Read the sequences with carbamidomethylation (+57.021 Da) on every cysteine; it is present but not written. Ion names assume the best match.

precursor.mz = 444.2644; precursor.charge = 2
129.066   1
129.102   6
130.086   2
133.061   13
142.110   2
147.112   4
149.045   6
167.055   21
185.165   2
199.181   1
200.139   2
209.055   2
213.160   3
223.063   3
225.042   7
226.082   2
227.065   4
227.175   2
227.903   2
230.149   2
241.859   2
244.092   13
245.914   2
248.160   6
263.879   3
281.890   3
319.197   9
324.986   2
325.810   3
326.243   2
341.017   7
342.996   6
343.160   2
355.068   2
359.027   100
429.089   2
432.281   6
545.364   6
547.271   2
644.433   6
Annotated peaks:
- y(1)-H2O, 129.10
- y(1)-NH3, 130.09
- y(1), 147.11
- b(2)-H2O, 226.08
- b(2)-NH3, 227.07
- y(2)-H2O, 230.15
- b(2), 244.09
- y(2), 248.16
- y(3), 319.20
- internal VII, 326.24
- b(3), 343.16
- y(4), 432.28
- y(5), 545.36
- y(6), 644.43
First choice: DQVIIATK [0.99]
PTMs: none; Formula: C39H70N10O13; Monoisotopic mass: 886.5124 Da; Mass error: +2.1 ppm; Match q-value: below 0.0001; Residues whose order the peaks leave open: D1-Q2

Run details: The digesting enzyme was trypsin. Mass spectrometer: Q Exactive. Fragmentation method: HCD.